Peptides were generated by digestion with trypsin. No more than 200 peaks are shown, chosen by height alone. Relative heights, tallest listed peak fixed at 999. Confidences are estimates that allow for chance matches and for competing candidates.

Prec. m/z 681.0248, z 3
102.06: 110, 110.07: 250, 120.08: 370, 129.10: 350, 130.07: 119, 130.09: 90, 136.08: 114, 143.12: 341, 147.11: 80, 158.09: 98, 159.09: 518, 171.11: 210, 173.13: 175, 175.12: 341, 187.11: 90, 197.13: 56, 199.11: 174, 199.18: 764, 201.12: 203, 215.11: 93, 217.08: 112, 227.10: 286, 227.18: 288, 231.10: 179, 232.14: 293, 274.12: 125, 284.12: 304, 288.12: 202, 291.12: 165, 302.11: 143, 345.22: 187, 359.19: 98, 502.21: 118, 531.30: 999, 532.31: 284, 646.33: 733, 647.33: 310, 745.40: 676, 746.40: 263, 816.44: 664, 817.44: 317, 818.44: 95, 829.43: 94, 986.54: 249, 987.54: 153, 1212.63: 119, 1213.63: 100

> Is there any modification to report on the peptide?
No, nothing to report.

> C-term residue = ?
Arginine, symbol R.

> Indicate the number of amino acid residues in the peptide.
19 residues long.

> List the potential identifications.
LITEGVDTPEGLAVDWIGR, firm, 99%

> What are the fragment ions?
imm E at 102.06, int(GL-CO) at 143.12, y1-NH3 at 158.09, imm W at 159.09, int(GL) at 171.11, y1 at 175.12, int(TP) at 199.11, a2 at 199.18, y2-NH3 at 215.11, int(DT) at 217.08, int(PE) at 227.10, b2 at 227.18, int(TE) at 231.10, y2 at 232.14, int(DW-CO) at 274.12, int(PEG) at 284.12, int(TEG) at 288.12, int(DW) at 302.11, y3 at 345.22, y4 at 531.30, y4 M+1 at 532.31, y5 at 646.33, y5 M+1 at 647.33, y6 at 745.40, y6 M+1 at 746.40, y7 at 816.44, y7 M+1 at 817.44, y7 M+2 at 818.44, b8 at 829.43, y9 at 986.54, y9 M+1 at 987.54, y11 at 1212.63, y11 M+1 at 1213.63